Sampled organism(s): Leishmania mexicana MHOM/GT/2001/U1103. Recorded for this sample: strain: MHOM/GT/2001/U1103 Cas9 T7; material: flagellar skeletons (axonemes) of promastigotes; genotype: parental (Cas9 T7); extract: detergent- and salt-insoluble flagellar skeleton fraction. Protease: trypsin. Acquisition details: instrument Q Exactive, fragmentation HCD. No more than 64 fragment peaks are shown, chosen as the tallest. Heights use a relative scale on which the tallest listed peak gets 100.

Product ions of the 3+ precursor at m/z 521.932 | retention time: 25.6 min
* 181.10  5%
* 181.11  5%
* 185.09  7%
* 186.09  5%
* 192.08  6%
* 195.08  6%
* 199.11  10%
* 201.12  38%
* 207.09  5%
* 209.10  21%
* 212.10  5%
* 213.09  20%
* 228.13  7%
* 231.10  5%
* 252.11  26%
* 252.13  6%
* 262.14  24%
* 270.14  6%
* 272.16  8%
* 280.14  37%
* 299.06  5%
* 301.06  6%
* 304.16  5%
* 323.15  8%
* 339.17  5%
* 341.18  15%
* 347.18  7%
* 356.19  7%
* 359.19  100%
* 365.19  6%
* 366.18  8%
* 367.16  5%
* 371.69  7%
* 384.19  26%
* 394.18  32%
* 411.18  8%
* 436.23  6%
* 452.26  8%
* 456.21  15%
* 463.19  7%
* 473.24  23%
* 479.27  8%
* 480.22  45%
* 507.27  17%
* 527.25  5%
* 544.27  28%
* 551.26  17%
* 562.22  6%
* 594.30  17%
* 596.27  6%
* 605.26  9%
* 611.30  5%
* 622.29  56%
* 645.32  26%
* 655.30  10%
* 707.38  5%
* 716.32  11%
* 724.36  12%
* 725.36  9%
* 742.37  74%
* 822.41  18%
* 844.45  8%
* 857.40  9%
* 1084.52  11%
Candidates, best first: {"SLAAHNLDPTANPDK": "very strong, 99%"}
Elemental formula: C66H106N20O24
Calculated mass: 1562.7689 Da
Explained intensity: 70%
Bond coverage: 12 of 14
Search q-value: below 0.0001
Organism: Leishmania mexicana
Observed mass: 1562.774 Da
Order not fixed by the main ion series: S1-L2, D14-K15
Interpreted peaks: 262.14 y(2), 359.19 y(3), 473.24 y(4), 544.27 y(5), 645.32 y(6), 742.37 y(7), 371.69 y(7)^2, 857.40 y(8), 1084.52 y(10), 611.30 y(11)^2, 201.12 b(2), 272.16 b(3), 594.30 b(6), 707.38 b(7), 822.41 b(8), 341.18 y(3)-H2O, 456.21 y(4)-NH3, 527.25 y(5)-NH3, 724.36 y(7)-H2O, 181.10 PT-H2O internal, 181.11 AH-CO internal, 185.09 DP-CO internal, 186.09 AN internal, 199.11 PT internal, 209.10 AH internal, 212.10 NP internal, 213.09 DP internal, 228.13 NL internal, 252.11 HN internal, 252.13 PTA-H2O internal, 270.14 PTA internal, 280.14 AAH internal, 323.15 AHN internal, 365.19 HNL internal, 384.19 PTAN internal, 394.18 AAHN internal, 436.23 AHNL internal, 596.27 PTANPD internal